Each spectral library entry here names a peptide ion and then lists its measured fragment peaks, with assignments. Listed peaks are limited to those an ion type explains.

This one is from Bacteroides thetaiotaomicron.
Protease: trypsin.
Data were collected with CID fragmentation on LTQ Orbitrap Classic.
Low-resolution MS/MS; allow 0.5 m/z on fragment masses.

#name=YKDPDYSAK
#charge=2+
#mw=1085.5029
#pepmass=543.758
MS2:
[275.23:6] b2-NH3
[292.22:23] b2
[305.28:2] y3
[389.29:4] b3-H2O
[407.28:30] b3
[408.40:5] b3 13C
[462.46:12] y8^2+
[468.36:19] y4
[469.45:3] y4 13C
[534.67:10] precursor-H2O^2+
[619.33:13] b5
[620.47:3] b5 13C
[680.41:70] y6
[681.43:18] y6 13C
[777.44:3] y7-H2O
[782.41:1] b6
[795.40:100] y7
[796.42:31] y7 13C
[940.50:3] b8
//
Match confidence: confident

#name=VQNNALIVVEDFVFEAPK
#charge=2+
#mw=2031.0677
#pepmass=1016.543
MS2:
[315.25:7] y3
[527.37:6] b5
[591.37:22] y5
[623.22:11] b6-NH3
[640.35:9] b6
[690.40:6] y6
[736.33:31] b7-NH3
[753.38:19] b7
[835.39:23] b8-NH3
[836.50:5] b8-NH3 13C
[837.52:7] y7
[852.41:15] b8
[934.54:10] b9-NH3 or y8-H2O
[951.50:16] b9
[952.55:19] y8
[953.57:6] y8 13C
[1080.51:9] b10
[1081.53:40] y9
[1082.63:10] y9 13C
[1180.58:67] y10
[1181.60:17] y10 13C
[1279.67:100] y11
[1280.75:30] y11 13C
[1342.51:6] b12
[1392.68:45] y12
[1393.71:18] y12 13C
[1424.60:5] b13-NH3
[1441.68:16] b13
[1442.72:7] b13 13C
[1505.72:19] y13
[1506.86:8] y13 13C
[1588.68:11] b14
[1700.81:5] b15-NH3
[1717.68:30] b15
[1718.72:13] b15 13C
[1788.92:17] b16
[1789.89:8] b16 13C
//
Match confidence: confident